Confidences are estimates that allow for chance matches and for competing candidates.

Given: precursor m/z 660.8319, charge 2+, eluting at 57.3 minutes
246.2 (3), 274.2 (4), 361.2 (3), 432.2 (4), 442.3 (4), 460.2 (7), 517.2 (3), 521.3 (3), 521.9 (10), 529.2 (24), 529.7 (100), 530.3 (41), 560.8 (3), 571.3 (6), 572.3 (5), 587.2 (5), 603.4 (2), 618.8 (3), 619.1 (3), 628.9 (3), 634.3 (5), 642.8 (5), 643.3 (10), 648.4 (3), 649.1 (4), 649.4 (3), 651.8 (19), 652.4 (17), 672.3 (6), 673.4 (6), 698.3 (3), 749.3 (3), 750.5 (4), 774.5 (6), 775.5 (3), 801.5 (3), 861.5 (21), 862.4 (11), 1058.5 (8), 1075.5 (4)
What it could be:
- TSDGVSGGSVLDVK (confidence 90%)
Chemical formula: C54H93N15O23; Monoisotopic mass: 1319.6569 Da; Precursor error: -5.8 ppm; Share of listed intensity explained: 33%; Organism: Prymnesium parvum; Measured neutral mass: 1319.649 Da
Peak annotations:
y(2) +VK: 246.2
y(8): 774.5
y(9) +S: 861.5
b(5): 460.2
b(12): 1075.5
b(5)-H2O: 442.3
b(6)-H2O: 529.2
b(12)-NH3: 1058.5
a(5): 432.2
b(8)-H2O or y(6)-NH3: 643.3
p-H2O++: 651.8
y(8) 13C: 775.5
y(9) 13C: 862.4

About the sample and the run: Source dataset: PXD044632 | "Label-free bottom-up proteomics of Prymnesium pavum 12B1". Organism: Prymnesium parvum. Sample conditions: strain: 12B1; material: lyophilized cell pellet; extract: tryptic peptides (urea/SDS lysate). Protein digestion was performed with trypsin. Instrument: Orbitrap Fusion; fragmentation: CID. Fragments were measured at unit resolution, so match them within 0.5 m/z.